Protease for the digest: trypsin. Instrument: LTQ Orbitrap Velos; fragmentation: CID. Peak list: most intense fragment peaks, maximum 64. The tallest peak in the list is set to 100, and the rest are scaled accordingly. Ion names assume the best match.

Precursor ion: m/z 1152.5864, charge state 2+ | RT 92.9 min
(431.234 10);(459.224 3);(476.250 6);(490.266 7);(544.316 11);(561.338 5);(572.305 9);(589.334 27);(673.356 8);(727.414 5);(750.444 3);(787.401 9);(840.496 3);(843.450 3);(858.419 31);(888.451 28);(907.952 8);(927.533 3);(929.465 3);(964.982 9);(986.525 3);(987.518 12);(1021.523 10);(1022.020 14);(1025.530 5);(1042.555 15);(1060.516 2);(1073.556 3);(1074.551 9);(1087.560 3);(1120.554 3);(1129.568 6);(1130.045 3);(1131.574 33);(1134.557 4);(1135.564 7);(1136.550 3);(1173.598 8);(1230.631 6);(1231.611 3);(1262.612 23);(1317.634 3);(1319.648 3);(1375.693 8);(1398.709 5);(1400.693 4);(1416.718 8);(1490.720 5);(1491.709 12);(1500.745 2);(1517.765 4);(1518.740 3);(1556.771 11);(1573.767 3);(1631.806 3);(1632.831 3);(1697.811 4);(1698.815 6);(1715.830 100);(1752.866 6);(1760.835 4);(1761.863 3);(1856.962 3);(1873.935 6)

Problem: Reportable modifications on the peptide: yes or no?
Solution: Modifications to report: none.

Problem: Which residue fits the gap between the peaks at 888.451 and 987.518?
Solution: Subtraction gives 99.067, which matches the residue mass of valine (V) (99.068).

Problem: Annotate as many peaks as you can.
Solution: 431.234 -> y3, 544.316 -> y4, 673.356 -> y5, 787.401 -> y6, 888.451 -> y7, 987.518 -> y8, 1074.551 -> y9, 1131.574 -> y10, 1262.612 -> y11, 1375.693 -> y12, 1490.720 -> y13, 1715.830 -> y15, 858.419 -> y15^2+, 907.952 -> y16^2+, 964.982 -> y17^2+, 1021.523 -> y18^2+, 490.266 -> b4, 589.334 -> b5, 929.465 -> b8, 1042.555 -> b9, 1173.598 -> b10, 1230.631 -> b11, 1317.634 -> b12, 1416.718 -> b13, 1517.765 -> b14, 1631.806 -> b15, 1760.835 -> b16, 1873.935 -> b17, 1697.811 -> y15-H2O, 1698.815 -> y15-NH3, 572.305 -> b5-NH3, 1025.530 -> b9-NH3, 1398.709 -> b13-H2O, 1500.745 -> b14-NH3, 561.338 -> a5, 1022.020 -> y18^2+ iso1

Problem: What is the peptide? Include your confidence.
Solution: VYINVPQDIMGSVTNEIQQR
Estimated probability: 0.99

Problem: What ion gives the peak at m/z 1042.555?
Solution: That's b9 at m/z 1042.555, in other words the first 9 residues (VYINVPQDI), charge 1+.

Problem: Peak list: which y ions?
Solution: y3, y4, y5, y6, y7, y8, y9, y10, y11, y12, y13, y15, y16, y17 and y18.

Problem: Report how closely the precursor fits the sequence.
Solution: Expected m/z 1152.5863; deviation +0.1 ppm.

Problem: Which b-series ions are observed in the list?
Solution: b4, b5, b8, b9, b10, b11, b12, b13, b14, b15, b16 and b17.